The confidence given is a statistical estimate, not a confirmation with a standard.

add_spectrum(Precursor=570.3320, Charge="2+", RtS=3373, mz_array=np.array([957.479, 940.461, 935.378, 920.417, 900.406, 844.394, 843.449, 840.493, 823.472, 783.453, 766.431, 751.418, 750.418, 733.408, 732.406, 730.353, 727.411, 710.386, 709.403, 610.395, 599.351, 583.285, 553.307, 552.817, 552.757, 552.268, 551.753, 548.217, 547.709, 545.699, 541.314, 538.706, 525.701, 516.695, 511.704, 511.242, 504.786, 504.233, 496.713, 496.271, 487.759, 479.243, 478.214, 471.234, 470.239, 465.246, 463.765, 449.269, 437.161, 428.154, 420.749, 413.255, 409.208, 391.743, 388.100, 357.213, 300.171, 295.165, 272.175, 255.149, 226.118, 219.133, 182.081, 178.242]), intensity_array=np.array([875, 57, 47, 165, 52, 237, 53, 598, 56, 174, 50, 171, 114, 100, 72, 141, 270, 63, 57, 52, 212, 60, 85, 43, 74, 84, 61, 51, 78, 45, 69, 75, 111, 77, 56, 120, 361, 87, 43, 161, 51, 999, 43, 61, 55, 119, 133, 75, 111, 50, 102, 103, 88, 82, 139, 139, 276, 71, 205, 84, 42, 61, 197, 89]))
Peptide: WLLQKNPQL
Conf.: 0.99
Modified residues: none
Formula: C54H86N14O13
Mass error: -0.4 ppm
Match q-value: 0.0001
Source protein: DNA polymerase epsilon catalytic subunit A (POLE, Q07864)
Protein's organism: Homo sapiens
Stretches of unproven order: W1-L2, K5-N6, P7-Q8
Matched peaks:
840.49 → y7
504.79 → b8++
300.17 → b2
727.41 → y6
599.35 → y5
272.18 → a2
783.45 → b6
496.27 → b8-NH3++
357.21 → y3
413.26 → b3
420.75 → y7++
541.31 → b4
710.39 → y6-NH3
823.47 → y7-NH3
766.43 → b6-NH3

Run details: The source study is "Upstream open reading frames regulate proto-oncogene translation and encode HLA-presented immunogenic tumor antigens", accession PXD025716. Derived from Homo sapiens. Conditions of this sample: material: CD34-enriched hematopoietic progenitor cells from mobilized blood; clinical group: benign (no hematological malignancy); extract: HLA class I peptides (W6/32 immunoaffinity); method: nano-LC-MS/MS, Orbitrap Fusion Lumos, CID, positive. These peptides were analyzed without prior protease digestion. MS2 fragmentation method: CID.